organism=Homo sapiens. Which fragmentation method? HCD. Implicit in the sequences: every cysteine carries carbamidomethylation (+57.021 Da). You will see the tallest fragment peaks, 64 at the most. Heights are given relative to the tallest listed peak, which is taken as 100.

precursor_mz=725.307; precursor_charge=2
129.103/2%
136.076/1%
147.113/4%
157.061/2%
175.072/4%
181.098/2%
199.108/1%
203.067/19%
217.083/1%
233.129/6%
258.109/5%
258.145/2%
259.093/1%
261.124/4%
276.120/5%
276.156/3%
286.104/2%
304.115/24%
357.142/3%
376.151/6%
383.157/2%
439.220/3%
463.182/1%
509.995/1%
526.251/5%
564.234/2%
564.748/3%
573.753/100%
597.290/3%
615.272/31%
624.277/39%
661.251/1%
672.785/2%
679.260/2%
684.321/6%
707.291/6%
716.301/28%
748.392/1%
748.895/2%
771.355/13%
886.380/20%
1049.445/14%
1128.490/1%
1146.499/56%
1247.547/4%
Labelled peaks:
573.753	y10++
1146.499	y10+
624.277	y11++
615.272	y11-H2O++
716.301	p-H2O++
304.115	b3+
886.380	y8+
203.067	b2+
1049.445	y9+
771.355	y7+
684.321	y6+
376.151	internal PYD
233.129	internal PY-CO
526.251	y4+
276.120	a3+
261.124	internal PY
1247.547	y11+
175.072	a2+
147.113	y1+
439.220	y3+
597.290	y5+
276.156	y2+
564.748	y10-H2O++
286.104	b3-H2O+
679.260	b6+
383.157	b4-H2O+
129.103	y1-H2O+
672.785	y12-H2O++
181.098	internal TP-H2O
258.145	y2-H2O+
564.234	b5+
1128.490	y10-H2O+
199.108	internal TP
661.251	b6-H2O+
136.076	immonium Y
217.083	internal DT
463.182	internal PYDS
What it could be: {"SDTPYDSSASYEK": "99%"}
Modified residues: none
Calculated mass: 1448.5943 Da
Matched intensity: 95%
Bonds covered: 11 of 12
Protein's organism: Homo sapiens
Stretches of unproven order: S1-D2